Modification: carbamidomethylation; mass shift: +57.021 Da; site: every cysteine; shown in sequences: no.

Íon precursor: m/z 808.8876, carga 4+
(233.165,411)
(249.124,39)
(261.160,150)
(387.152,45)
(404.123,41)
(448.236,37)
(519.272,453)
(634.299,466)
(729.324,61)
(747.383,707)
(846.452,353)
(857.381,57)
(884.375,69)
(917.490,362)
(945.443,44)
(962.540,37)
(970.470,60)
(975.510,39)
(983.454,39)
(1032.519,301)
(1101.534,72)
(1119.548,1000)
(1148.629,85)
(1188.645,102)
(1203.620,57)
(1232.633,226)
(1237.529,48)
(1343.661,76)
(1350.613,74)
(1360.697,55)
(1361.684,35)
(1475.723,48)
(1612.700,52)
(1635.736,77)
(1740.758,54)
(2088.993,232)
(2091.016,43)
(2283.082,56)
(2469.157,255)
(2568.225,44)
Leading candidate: IFTSESVGEGHPDKLCDQISDAVLDACLR (confidence 50%); else LFTSESVGEGHPDKLCDQISDAVLDACLR (confidence 50%)
Peak labels, taking the likeliest candidate: y3 448.236, y4 519.272, y5 634.299, y6 747.383, y7 846.452, y8 917.490, y9 1032.519, y10 1119.548, y11 1232.633, y12 1360.697, y13 1475.723, y14 1635.736, y18 2088.993, y20 2283.082, y22 2469.157, y23 2568.225, b2 261.160, y10-H2O 1101.534, y12-NH3 1343.661, a2 233.165, internal-FT 249.124, internal-CDQ 404.123, internal-PDKLCD 729.324

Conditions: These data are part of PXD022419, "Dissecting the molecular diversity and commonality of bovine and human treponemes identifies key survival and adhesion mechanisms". Proteins were subjected to digestion with trypsin. Source instrument: Q Exactive.